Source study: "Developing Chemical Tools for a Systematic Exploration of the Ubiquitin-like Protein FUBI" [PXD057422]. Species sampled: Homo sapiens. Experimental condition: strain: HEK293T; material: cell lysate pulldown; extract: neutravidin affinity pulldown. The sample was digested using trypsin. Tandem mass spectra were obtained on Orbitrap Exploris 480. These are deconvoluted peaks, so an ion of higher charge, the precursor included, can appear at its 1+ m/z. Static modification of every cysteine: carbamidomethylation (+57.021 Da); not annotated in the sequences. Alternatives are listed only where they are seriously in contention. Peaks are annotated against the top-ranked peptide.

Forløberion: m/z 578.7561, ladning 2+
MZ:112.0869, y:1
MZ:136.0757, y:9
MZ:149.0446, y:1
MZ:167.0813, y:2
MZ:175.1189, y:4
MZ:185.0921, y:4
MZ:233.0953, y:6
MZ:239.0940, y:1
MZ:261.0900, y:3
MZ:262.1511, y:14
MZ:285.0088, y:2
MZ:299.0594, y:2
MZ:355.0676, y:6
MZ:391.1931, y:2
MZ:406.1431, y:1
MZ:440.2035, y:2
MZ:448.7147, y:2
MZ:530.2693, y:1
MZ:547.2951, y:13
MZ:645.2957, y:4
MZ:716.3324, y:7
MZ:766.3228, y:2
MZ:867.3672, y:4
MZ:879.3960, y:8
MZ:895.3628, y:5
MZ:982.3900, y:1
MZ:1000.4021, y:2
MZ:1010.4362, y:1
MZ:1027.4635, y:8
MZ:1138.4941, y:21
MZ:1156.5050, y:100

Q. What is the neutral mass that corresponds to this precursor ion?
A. A neutral mass of 1155.498 Da follows from (m/z − 1.00728) × 2.

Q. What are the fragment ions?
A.
175.1189	y(1)
262.1511	y(2)
391.1931	y(3)
547.2951	y(4)
448.7147	y(7)++
1027.4635	y(8)
261.0900	b(2)
766.3228	b(6)
895.3628	b(7)
982.3900	b(8)
530.2693	y(4)-NH3
645.2957	y(5)-NH3
716.3324	y(6)-NH3
879.3960	y(7)-NH3
440.2035	y(7)-NH3++
1010.4362	y(8)-NH3
406.1431	b(3)-H2O
233.0953	a(2)
867.3672	a(7)
1156.5050	p
112.0869	immonium R-NH3
136.0757	immonium Y

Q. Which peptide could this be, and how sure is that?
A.
  EMYADRESR, 0.99